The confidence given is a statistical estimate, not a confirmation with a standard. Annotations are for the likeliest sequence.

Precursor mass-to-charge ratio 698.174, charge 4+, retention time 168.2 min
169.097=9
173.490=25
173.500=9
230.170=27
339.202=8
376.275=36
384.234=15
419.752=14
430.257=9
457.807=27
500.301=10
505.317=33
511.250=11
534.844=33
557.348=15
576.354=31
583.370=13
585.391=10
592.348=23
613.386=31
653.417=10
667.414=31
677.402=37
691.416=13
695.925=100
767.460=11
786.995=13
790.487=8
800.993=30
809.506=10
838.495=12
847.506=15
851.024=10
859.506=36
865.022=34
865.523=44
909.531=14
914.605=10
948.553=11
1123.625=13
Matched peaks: 169.097 is int PA; 230.170 is intact tag; 339.202 is y4++; 376.275 is y1; 457.807 is b4++; 505.317 is y2; 534.844 is b6++; 557.348 is b3; 576.354 is y3; 583.370 is b7++; 667.414 is b9++; 677.402 is y4; 691.416 is y11-H2O++; 695.925 is b10++; 790.487 is y5; 800.993 is b12++; 847.506 is y6; 865.022 is b13++; 865.523 is b13++ 13C; 914.605 is b4; 948.553 is y7
Candidate peptides: {"(tmt)-VLDK(tmt)PGPPAGPLQITGLTAEK(tmt)": "high"}
PTMs: a TMT 6/10/11-plex tag on the N-terminus, a TMT 6/10/11-plex tag on K4 and a TMT 6/10/11-plex tag on K21
Monoisotopic mass: 2788.6671 Da
Matched intensity: 66%
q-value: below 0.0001
Neutral mass: 2788.667 Da
Order not fixed by the main ion series: V1-D3, P5-G6, P8-A9, P11-L12
Another precursor seems to contribute: (tmt)-GVNLPGAAVDLPAVSEK(tmt) (3+), giving 500.301 is b3; 592.348 is y3; 613.386 is b4; 767.460 is b6; 838.495 is b7; 859.506 is y6; 909.531 is b8; 1123.625 is b10

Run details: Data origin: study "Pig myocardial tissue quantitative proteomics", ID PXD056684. Sample source (organism): Sus scrofa domesticus. Sample conditions: strain: Large White; material: myocardial tissue. Protease used: trypsin. Instrument: Orbitrap Fusion (fragmentation by HCD).